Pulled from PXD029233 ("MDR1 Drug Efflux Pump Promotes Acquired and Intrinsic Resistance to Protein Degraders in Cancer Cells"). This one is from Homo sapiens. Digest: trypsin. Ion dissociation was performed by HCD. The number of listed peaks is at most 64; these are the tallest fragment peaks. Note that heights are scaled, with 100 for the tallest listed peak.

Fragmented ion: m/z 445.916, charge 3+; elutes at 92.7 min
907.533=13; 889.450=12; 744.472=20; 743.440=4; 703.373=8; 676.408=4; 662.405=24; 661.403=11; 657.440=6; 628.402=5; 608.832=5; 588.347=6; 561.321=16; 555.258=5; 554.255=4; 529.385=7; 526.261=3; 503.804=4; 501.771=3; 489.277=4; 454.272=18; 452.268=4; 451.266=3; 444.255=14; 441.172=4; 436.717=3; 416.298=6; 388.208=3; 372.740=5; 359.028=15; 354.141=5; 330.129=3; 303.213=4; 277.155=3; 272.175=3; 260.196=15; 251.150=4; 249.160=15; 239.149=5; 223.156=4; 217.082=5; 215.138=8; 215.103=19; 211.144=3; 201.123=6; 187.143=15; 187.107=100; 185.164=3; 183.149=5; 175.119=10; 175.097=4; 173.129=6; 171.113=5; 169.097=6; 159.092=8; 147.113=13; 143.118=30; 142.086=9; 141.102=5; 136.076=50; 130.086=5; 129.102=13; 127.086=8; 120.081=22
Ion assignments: 147.113 y1, 303.213 y2, 416.298 y3, 529.385 y4, 657.440 y5, 744.472 y6, 372.740 y6(2+), 907.533 y7, 454.272 y7(2+), 503.804 y8(2+), 561.321 y9(2+), 215.103 b2, 330.129 b3, 129.102 y1-18, 130.086 y1-17, 187.107 a2, 136.076 immonium Y
Sequence: DVDVYSQILRK, 99%
Molecular formula: C59H98N16O19 | Matched intensity: 46% | Cleavages seen: 9 of 10 | Protein: Nuclear pore complex protein Nup85 (NUP85, Q9BW27) | Observed mass: 1334.726 Da | Order taken from the database: D1-V2
Probable co-eluting peptide: GIYLWDVEGRK, 3+, precursor 445.91. Ions: 171.113 b2, 489.277 y4, 588.347 y5, 703.373 y6, 889.450 y7